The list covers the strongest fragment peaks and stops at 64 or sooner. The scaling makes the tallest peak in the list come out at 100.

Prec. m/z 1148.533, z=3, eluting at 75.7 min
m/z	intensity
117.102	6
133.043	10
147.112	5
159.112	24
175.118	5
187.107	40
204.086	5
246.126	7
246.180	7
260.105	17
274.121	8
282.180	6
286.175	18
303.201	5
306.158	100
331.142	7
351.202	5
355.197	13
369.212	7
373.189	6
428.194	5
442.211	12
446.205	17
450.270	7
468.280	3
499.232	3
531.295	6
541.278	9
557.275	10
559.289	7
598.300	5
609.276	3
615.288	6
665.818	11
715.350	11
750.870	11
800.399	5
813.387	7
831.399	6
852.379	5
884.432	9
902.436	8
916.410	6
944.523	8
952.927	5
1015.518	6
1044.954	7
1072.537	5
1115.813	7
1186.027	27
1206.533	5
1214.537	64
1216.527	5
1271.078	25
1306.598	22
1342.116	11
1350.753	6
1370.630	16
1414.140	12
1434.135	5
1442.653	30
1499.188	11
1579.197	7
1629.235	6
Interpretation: SVVC(cam)LGSGAALGPGQGEAGAGTGQSC(cam)PTGSRPPDMR at M+1
Match confidence: very likely
Chemical formula: C138H228N46O51S3
Calculated monoisotopic mass: 3441.5824 Da
Share of listed intensity explained: 78%
Bonds covered: 18 of 35
Protein: ADAMTS-like protein 4 (ADAMTSL4, Q6UY14)
Residues: 866-901
Measured neutral mass: 3442.577 Da (M+1 peak)
Order not shown by the fragments: S1-V2, P13-Q15, G16-A18, G19-A20, G21-C26, P27-R31, P32-D34
Annotation: y2 306.158, y25++ 1214.537, b2 187.107, y31++ 1442.653, y24++ 1186.027, y26++ 1271.078, a2 159.112, y27++ 1306.598, b3 286.175, b4 446.205, internal VC(cam) 260.105, y29++ 1370.630, y30++ 1414.140, y28++ 1342.116, y32++ 1499.188, y10++ 557.275, Imm-C(cam) 133.043, b5-H2O 541.278, b10-H2O 884.432, b10 902.436, internal C(cam)L 274.121, b9-H2O 813.387, internal C(cam)LG 331.142, y33++ 1579.197, internal C(cam)L-CO 246.126, b5 559.289, y21++ 1044.954, b9 831.399, y18++ 916.410, a5 531.295, b11 1015.518, internal VC(cam)L 373.189, y5 615.288, b12 1072.537, b4-H2O 428.194, y1 175.118, y16++ 852.379, y31-NH3++ 1434.135, b6-H2O 598.300

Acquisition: The origin of the sample is Homo sapiens. Recorded for this sample: method: strong cation exchange fractionation; extract: strong cation exchange peptide fraction; fraction: SCX fraction 5. Proteins were digested with trypsin. The fragmentation method was HCD.